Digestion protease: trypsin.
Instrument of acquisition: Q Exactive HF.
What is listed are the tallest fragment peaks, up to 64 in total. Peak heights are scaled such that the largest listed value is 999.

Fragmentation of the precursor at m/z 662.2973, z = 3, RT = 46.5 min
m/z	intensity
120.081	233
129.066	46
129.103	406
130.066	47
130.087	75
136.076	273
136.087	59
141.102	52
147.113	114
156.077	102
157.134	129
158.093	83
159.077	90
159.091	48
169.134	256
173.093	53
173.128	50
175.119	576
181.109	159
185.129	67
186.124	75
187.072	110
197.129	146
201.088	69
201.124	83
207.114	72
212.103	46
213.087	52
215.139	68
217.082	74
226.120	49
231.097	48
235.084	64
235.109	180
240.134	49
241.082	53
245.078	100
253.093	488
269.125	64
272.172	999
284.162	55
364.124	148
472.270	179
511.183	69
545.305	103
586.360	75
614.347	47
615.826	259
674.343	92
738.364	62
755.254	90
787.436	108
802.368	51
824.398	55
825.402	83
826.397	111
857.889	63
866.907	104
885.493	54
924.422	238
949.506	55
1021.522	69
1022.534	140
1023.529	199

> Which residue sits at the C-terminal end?
Arginine (R).

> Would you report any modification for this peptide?
Negative.

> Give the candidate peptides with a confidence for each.
HDEEEDATDRLEQLER, probability 0.99

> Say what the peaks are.
y1 175.119
y4 545.305
y5 674.343
y6 787.436
y7^2 472.270
y10^2 615.826
y13^2 802.368
y14^2 866.907
y15^2 924.422
b2 253.093
b4 511.183
b6 755.254
y1-NH3 158.093
y14-H2O^2 857.889
b2-H2O 235.084
b3-H2O 364.124

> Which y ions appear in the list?
y1, y4, y5, y6, y7, y10, y13, y14 and y15.